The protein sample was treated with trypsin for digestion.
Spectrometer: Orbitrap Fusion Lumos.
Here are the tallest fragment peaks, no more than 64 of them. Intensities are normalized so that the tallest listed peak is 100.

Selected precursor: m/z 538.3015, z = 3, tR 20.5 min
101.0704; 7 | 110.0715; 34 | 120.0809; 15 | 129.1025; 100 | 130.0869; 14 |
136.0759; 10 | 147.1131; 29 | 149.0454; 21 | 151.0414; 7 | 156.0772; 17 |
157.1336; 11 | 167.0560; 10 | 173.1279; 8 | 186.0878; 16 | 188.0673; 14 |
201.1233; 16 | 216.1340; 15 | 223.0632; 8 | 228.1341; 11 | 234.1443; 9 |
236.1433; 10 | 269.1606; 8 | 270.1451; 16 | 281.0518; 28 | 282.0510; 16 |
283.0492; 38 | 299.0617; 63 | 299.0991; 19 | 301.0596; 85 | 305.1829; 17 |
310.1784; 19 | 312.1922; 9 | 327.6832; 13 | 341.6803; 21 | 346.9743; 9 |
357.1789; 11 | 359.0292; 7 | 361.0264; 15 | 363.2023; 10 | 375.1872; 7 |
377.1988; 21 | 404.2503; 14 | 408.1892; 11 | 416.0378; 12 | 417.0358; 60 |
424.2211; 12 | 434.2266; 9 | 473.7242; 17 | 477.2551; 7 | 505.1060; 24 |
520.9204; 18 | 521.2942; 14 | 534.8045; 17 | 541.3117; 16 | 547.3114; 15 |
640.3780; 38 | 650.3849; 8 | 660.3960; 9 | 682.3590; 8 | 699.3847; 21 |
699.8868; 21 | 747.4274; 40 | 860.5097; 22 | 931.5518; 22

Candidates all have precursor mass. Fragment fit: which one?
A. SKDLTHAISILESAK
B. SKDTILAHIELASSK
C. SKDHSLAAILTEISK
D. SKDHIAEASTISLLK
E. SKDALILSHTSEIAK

(A)

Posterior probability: 99%
Peak labels:
ion	m/z
imm H	110.0715
y1-18	129.1025
y1-17	130.0869
y1	147.1131
y2-17	201.1233
b2	216.1340
y3	305.1829
b6^2	341.6803
b7^2	377.1988
y4	434.2266
b9^2	477.2551
y10^2	534.8045
y5	547.3114
y6	660.3960
b6	682.3590
y13^2	699.3847
y13^2 13C	699.8868
y7	747.4274
y8	860.5097
y9	931.5518